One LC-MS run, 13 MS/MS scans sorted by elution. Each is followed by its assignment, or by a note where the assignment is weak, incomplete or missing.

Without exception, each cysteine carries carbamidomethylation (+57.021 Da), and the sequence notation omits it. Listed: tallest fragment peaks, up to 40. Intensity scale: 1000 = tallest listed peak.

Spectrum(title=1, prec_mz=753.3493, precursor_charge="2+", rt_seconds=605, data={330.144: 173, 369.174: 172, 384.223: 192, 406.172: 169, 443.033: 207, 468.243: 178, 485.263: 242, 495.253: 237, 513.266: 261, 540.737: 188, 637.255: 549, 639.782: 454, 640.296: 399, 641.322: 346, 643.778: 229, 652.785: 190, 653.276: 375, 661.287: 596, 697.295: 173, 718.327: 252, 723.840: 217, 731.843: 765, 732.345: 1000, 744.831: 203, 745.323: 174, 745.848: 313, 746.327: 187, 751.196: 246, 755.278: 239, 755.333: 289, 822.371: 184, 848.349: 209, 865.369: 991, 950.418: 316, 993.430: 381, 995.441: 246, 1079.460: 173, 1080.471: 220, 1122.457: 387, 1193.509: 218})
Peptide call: ALQAEQGK(+43.01)SDMER
Assignment confidence: 90%
Chemical formula: C59H100N20O24S | Precursor error: -6.6 ppm | Order not fixed by the main ion series: A1-L2, G7-K8, S9-R13
Peak labels:
b4+ 384.223
a5+ 485.263
b5-H2O+ 495.253
b5+ 513.266
y5+ 637.255
b6+ 641.322
y11-NH3++ 652.785
y11++ 661.287
precursor-NH3++ 744.831
y7-NH3+ 848.349
y7+ 865.369
y8+ 993.430
y9+ 1122.457
y10+ 1193.509

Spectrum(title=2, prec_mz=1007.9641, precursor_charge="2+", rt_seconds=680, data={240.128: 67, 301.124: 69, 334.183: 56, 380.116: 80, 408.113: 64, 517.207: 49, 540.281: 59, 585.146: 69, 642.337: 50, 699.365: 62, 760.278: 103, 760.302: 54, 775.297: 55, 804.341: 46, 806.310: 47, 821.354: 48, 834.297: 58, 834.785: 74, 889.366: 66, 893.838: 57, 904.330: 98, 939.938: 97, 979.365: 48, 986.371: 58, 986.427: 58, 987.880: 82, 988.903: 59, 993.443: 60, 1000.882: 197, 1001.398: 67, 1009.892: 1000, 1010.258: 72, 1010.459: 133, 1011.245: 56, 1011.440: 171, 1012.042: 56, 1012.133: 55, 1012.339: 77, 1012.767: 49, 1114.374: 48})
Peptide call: HYQESDKGEELGPGNVQK
Assignment confidence: 45%
Peak labels:
b2+ 301.124
y7+ 699.365
b6+ 760.278
b15++ 821.354

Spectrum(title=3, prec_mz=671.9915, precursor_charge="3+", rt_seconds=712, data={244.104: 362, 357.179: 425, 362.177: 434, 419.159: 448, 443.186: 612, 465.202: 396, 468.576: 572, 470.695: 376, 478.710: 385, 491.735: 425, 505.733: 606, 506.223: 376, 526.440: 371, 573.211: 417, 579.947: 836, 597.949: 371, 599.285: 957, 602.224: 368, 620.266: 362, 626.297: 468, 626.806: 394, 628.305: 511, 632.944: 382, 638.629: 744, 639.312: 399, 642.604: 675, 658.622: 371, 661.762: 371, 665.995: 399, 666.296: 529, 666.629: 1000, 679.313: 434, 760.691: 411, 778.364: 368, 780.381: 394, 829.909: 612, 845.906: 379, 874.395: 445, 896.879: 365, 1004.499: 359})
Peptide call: AFHSSLHETIQKPYNQN
Assignment confidence: 50%
Peak labels:
b9++ 505.733
precursor-H2O+++ 665.995
b7+ 780.381
y14++ 829.909
y7-NH3+ 874.395
y8+ 1004.499

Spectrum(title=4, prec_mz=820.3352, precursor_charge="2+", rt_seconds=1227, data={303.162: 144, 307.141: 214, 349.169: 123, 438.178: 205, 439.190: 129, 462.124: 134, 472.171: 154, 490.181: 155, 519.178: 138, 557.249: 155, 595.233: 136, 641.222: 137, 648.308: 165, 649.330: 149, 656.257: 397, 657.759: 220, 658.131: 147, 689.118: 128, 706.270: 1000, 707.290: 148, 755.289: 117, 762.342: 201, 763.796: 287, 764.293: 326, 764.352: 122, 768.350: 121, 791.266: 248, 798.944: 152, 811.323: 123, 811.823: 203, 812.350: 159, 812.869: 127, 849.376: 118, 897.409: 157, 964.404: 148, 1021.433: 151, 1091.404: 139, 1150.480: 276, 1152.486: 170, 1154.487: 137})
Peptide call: IDTCQ(+0.98)GDSGGPLMCK
Assignment confidence: 98%
Chemical formula: C64H106N18O26S3 | Precursor error: -7.9 ppm | Order not fixed by the main ion series: T3-C4, P11-L12, C14-K15
Peak labels:
y2+ 307.141
y3+ 438.178
internal CQ(+0.98)GD 462.124
y5+ 648.308
y13++ 706.270
y14-NH3++ 755.289
y7+ 762.342
y14++ 763.796
y14++ M+1 764.293
b7+ 791.266
precursor-H2O++ 811.323
precursor-NH3++ 811.823
y8+ 849.376
y9+ 964.404
y10+ 1021.433
y11+ 1150.480

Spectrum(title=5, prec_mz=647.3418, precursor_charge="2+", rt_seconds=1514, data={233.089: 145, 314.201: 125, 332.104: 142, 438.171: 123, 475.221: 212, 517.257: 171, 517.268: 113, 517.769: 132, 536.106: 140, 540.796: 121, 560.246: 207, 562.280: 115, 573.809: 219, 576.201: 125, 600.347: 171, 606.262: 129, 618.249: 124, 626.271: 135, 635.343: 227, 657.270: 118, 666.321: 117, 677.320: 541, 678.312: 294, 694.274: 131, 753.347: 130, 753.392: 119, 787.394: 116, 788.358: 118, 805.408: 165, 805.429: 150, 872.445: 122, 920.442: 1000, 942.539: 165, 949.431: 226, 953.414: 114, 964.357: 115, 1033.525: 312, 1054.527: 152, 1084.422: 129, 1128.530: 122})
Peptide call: FLIDKN(+0.98)GCVVK
Assignment confidence: 95%
Chemical formula: C58H96N14O17S | Precursor error: -8.4 ppm | Order not fixed by the main ion series: N6-C8, V9-K11
Peak labels:
b8++ 475.221
y9++ 517.268
y9++ M+1 517.769
y10++ 573.809
y6+ 677.320
y7+ 805.429
y8+ 920.442
b8+ 949.431
y9+ 1033.525

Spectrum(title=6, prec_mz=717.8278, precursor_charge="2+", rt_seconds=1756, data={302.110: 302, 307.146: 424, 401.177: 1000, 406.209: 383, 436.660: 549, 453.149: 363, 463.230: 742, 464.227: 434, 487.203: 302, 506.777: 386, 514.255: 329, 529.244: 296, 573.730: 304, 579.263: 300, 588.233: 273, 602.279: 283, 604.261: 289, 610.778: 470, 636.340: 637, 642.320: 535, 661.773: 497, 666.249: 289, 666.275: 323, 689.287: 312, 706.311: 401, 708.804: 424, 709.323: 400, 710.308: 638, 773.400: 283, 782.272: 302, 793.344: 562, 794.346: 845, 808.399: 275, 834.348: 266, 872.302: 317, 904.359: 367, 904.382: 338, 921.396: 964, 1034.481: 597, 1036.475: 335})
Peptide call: VDWLQSQN(+0.98)GVCK
Assignment confidence: 98%
Chemical formula: C61H95N17O21S | Precursor error: -13.8 ppm | Order not fixed by the main ion series: V1-D2, Q7-N8, C11-K12
Peak labels:
internal DW 302.110
y2+ 307.146
b3+ 401.177
y3+ 406.209
y4+ 463.230
b4+ 514.255
y10-NH3++ 602.279
y10++ 610.778
b5+ 642.320
y6-NH3+ 689.287
y6+ 706.311
precursor-NH3++ 709.323
y7+ 793.344
y8-NH3+ 904.382
y8+ 921.396
y9+ 1034.481

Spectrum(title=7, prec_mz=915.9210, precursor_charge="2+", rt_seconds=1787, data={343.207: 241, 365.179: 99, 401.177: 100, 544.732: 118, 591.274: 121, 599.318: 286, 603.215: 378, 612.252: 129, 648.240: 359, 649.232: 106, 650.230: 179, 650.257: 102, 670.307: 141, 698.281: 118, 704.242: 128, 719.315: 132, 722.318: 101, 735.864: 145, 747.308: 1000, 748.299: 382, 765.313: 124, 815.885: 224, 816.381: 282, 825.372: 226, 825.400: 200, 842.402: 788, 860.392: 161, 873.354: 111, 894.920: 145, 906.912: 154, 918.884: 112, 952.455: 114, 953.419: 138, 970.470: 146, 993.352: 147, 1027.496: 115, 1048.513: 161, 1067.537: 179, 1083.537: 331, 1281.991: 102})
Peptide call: unidentified

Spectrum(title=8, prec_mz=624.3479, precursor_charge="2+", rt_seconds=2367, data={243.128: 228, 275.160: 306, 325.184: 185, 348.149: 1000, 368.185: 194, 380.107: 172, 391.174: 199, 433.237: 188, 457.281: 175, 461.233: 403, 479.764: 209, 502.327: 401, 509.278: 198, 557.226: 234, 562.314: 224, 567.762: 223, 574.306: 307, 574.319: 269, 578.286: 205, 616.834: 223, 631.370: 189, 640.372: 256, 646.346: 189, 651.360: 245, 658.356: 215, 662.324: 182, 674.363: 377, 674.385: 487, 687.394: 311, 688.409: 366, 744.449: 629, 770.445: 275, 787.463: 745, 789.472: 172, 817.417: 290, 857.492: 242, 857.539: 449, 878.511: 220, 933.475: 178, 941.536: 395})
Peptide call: FAEIIEKNLK(+43.01)
Assignment confidence: 15%
Other candidates: FAEIIEK(+43.01)NLK (10%)
The peaks do not settle the modification site.
Peak labels for the leading candidate:
b3+ 348.149
b4+ 461.233
b5+ 574.319
y5+ 674.385
y6-NH3+ 770.445
y6+ 787.463

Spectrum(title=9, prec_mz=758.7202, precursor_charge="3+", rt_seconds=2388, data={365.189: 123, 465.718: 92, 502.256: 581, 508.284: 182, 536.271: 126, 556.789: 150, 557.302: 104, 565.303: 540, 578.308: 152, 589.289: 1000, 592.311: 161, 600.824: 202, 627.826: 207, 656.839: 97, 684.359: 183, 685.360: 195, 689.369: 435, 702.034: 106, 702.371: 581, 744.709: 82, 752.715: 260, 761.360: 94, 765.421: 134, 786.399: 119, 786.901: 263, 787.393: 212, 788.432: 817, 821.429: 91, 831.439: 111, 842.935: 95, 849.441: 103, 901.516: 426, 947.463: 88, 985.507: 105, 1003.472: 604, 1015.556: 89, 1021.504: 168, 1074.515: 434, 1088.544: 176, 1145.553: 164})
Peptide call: VAGHPNIVINNAAGN(-17.03)FISPTER
Assignment confidence: 75%
Peak labels:
b4+ 365.189
y4+ 502.256
b10++ 508.284
b11-NH3++ 556.789
b11++ 565.303
y5+ 589.289
b12-NH3++ 592.311
b12++ 600.824
b13-NH3++ 627.826
y6-H2O+ 684.359
b7+ 689.369
y6+ 702.371
precursor-H2O+++ 752.715
b16++ 786.901
b8+ 788.432
y7-H2O+ 831.439
y7+ 849.441
b9+ 901.516
y9+ 1003.472
b10+ 1015.556
y10+ 1074.515
y11+ 1145.553

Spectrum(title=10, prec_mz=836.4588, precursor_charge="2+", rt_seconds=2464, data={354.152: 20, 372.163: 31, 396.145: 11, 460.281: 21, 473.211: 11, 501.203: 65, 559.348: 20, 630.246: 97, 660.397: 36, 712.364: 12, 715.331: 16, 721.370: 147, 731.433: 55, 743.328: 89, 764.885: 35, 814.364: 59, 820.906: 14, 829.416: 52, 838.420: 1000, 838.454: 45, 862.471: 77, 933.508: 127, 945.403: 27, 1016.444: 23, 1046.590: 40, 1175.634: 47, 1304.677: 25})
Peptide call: VHPVSTMVKGLYGIK(+43.01)
Assignment confidence: 35%
Peak labels: none made

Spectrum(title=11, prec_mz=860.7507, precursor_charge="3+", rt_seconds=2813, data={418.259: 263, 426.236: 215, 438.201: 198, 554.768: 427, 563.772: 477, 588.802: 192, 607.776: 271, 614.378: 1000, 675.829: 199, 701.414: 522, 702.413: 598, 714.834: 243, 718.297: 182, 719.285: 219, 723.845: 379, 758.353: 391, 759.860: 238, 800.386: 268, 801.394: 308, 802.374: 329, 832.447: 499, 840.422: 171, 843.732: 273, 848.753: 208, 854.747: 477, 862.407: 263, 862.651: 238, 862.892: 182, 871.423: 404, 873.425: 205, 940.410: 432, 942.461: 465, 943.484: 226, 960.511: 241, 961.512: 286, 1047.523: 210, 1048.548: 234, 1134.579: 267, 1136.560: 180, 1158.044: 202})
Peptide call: SPLQTCLAATTSNTSSQMSPVGLTK
Assignment confidence: 90%
Chemical formula: C106H182N30O40S2 | Precursor error: -10.4 ppm | Order not fixed by the main ion series: S1-Q4, T5-L7, T10-T14, P20-V21, G22-K25
Peak labels:
y4+ 418.259
b4+ 426.236
y6+ 614.378
y7+ 701.414
b7+ 800.386
y8+ 832.447
precursor-H2O+++ 854.747
b8+ 871.423
b9+ 942.461
y9-NH3+ 943.484
y9+ 960.511
y9+ M+1 961.512
y10+ 1047.523
y11+ 1134.579

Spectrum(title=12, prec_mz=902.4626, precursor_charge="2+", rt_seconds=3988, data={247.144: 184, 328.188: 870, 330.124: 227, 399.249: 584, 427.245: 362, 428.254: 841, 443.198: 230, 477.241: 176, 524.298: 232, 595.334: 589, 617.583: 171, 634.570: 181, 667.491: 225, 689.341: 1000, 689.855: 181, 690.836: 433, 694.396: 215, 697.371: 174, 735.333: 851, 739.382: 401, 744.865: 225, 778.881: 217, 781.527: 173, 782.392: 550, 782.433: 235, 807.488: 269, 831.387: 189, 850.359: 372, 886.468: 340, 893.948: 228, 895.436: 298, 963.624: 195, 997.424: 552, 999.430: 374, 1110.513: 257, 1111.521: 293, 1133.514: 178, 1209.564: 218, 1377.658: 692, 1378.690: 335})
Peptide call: VLDVPAVIFDNGSGLCK
Assignment confidence: 99%
Chemical formula: C80H130N20O25S | Precursor error: -7.2 ppm | Order not fixed by the main ion series: V1-V4, N11-S13, G14-K17
Peak labels:
b4+ 427.245
y4+ 477.241
b5+ 524.298
b6+ 595.334
y13++ 689.341
b7+ 694.396
y7+ 735.333
b8+ 807.488
y8+ 850.359
precursor-NH3++ 893.948
y9+ 997.424
y10+ 1110.513
y10+ M+1 1111.521
y11+ 1209.564
y13+ 1377.658

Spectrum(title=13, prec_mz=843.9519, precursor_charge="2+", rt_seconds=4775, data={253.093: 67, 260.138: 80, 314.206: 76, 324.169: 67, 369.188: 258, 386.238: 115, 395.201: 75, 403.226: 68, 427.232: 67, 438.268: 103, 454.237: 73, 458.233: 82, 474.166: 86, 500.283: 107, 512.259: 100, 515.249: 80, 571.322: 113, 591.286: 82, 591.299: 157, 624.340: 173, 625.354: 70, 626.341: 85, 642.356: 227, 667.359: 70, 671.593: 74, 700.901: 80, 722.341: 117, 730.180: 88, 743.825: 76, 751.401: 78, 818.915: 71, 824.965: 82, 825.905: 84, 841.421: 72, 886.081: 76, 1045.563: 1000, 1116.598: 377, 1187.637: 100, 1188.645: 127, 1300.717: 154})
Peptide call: WTVLAAPLLMSTDLR
Assignment confidence: 99%
Chemical formula: C77H127N19O21S | Precursor error: -16.7 ppm | Order not fixed by the main ion series: W1-V3, P7-L9, S11-T12, D13-R15
Peak labels:
a2+ 260.138
internal TVL 314.206
b3-H2O+ 369.188
y3+ 403.226
b4+ 500.283
b5+ 571.322
y5+ 591.299
b6-H2O+ 624.340
b6+ 642.356
y6+ 722.341
y9+ 1045.563
y10+ 1116.598
y11+ 1187.637
y11+ M+1 1188.645
y12+ 1300.717

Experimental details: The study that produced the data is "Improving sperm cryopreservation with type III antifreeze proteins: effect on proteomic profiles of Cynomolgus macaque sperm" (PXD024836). Sample details: organism: Macaca fascicularis; material: sperm. Digest: trypsin. Source instrument: timsTOF Pro.